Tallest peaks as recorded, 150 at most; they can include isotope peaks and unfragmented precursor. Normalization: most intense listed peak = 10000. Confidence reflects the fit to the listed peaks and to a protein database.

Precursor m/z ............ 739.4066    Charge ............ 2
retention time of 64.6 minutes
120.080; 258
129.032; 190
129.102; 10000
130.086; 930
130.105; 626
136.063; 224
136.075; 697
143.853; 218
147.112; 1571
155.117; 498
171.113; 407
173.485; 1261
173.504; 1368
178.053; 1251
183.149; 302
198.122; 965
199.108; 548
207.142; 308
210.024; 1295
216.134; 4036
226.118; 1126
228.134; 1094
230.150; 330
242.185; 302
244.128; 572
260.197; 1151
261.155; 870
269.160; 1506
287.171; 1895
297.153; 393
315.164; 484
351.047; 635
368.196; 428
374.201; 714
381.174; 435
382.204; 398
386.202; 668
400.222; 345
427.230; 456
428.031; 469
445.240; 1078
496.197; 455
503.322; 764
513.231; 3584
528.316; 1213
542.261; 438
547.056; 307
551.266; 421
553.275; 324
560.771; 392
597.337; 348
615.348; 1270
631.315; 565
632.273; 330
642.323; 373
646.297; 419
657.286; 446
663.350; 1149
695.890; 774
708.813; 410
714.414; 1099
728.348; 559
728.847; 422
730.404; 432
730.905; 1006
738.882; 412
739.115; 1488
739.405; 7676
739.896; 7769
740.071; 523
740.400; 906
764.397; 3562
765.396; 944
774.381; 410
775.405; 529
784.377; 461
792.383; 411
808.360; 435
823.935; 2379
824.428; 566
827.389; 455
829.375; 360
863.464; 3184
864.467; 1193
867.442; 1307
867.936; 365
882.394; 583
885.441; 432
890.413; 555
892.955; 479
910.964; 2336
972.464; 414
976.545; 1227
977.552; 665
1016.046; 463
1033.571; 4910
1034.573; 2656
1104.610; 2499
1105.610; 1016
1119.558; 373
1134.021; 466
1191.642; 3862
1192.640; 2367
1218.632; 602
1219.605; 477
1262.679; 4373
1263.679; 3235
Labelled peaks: 129.10 (y1-H2O), 130.09 (y1-NH3), 130.11 (y1-H2O M+1), 147.11 (y1), 171.11 (internal GL), 198.12 (b2-H2O), 199.11 (b2-NH3), 216.13 (b2), 226.12 (internal GSV-H2O), 242.19 (y2-H2O), 244.13 (internal GSV), 260.20 (y2), 269.16 (b3-H2O), 287.17 (b3), 374.20 (b4), 427.23 (b5-H2O), 445.24 (b5), 503.32 (y5), 551.27 (b12-H2O++), 597.34 (b7-H2O), 615.35 (b7), 663.35 (y6), 695.89 (y14++), 714.41 (b8), 730.40 (precursor-H2O++), 739.41 (precursor++), 764.40 (y7), 765.40 (y7 M+1), 863.46 (y8), 864.47 (y8 M+1), 976.55 (y9), 977.55 (y9 M+1), 1033.57 (y10), 1034.57 (y10 M+1), 1104.61 (y11), 1105.61 (y11 M+1), 1119.56 (b12), 1191.64 (y12), 1192.64 (y12 M+1), 1262.68 (y13), 1263.68 (y13 M+1)
Possible sequences:
1. SKASAGLVTC(+57.02)GSVLK - 99%
Calculated mass: 1476.7970 Da
Matched intensity: 60%
Cleavages seen: 13 of 14
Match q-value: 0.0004
Source protein: Stromal cell-derived factor 2-like protein 1 (Sdf2l1, Q9ESP1)
Location: 29-43
Taxon: Mus musculus
Neutral mass: 1476.799 Da

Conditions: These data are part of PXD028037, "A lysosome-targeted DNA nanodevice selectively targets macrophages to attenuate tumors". Species of origin: Mus musculus. Protease for the digest: trypsin. Fragmentation was carried out by HCD, with Orbitrap Fusion Lumos as the instrument.